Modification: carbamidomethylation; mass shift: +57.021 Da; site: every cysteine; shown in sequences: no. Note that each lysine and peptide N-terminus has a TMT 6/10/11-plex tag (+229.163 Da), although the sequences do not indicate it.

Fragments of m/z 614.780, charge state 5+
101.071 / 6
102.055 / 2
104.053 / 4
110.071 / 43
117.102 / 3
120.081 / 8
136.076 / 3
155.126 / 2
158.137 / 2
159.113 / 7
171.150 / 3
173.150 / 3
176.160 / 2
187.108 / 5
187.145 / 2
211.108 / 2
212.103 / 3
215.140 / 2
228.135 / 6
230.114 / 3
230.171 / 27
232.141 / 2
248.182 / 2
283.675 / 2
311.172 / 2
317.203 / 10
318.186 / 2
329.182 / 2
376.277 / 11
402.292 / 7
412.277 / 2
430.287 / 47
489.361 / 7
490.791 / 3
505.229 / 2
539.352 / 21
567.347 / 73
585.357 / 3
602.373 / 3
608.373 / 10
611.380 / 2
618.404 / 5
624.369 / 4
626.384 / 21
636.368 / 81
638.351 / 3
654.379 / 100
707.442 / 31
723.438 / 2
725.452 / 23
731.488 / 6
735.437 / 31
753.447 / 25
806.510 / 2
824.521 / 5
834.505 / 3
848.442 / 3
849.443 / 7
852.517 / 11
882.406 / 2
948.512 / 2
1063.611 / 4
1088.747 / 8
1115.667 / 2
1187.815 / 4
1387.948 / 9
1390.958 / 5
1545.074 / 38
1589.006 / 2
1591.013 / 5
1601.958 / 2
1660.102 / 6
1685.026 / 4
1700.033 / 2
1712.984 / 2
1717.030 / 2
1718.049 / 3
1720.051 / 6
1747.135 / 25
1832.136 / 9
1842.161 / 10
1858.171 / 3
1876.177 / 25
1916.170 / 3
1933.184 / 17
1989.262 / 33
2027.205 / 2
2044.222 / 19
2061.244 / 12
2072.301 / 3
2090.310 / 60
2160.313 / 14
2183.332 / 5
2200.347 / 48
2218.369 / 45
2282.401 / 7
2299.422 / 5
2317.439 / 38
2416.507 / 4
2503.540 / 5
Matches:
- SLHSVVQTLESDKVKLELK - 99%
Theoretical neutral mass: 3068.8621 Da | Cleavages seen: 18 of 18 | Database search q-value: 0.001 | Protein match: CAP-Gly domain-containing linker protein 1 (CLIP1, P30622) | Residues: 1268-1286 | Taxon: Homo sapiens
Fragment matches: 376.28: y1 | 489.36: y2 | 618.40: y3 | 731.49: y4 | 1088.75: y5 | 1187.82: y6 | 1545.07: y7 | 1660.10: y8 | 1747.14: y9 | 1876.18: y10 | 1989.26: y11 | 2090.31: y12 | 2218.37: y13 | 2317.44: y14 | 2416.51: y15 | 2503.54: y16 | 317.20: b1 | 430.29: b2 | 567.35: b3 | 654.38: b4 | 753.45: b5 | 852.52: b6 | 490.79: b7^2 | 1858.17: y10-H2O | 2072.30: y12-H2O | 2200.35: y13-H2O | 2299.42: y14-H2O | 412.28: b2-H2O | 636.37: b4-H2O | 735.44: b5-H2O | 834.51: b6-H2O | 1063.61: b8-H2O | 402.29: a2 | 539.35: a3 | 626.38: a4 | 725.45: a5 | 824.52: a6 | 611.38: parent-NH3^5 | 159.11: int SV-CO | 187.11: int SV | 187.15: int TL-CO | 212.10: int QT-H2O | 215.14: int TL | 228.14: int VQ | 230.11: int QT | 311.17: int VQT-H2O | 329.18: int VQT | 101.07: immonium Q | 102.06: immonium E | 110.07: immonium H | 230.17: tag ion

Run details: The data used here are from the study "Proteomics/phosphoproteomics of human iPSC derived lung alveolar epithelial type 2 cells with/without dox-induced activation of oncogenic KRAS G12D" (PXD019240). In terms of species, the sample is from Homo sapiens. The sample: strain: iPSC line with NKX2-1 GFP and SFTPC tdTomato reporters; material: iPSC-derived alveolar epithelial type 2 cells; genotype: doxycycline-inducible KRAS G12D in AAVS1; extract: whole proteome; tmt mix: doxycycline vs vehicle. Digested with trypsin. What were the spectra measured on? Q Exactive HF-X. These are deconvoluted peaks, so an ion of higher charge, the precursor included, can appear at its 1+ m/z.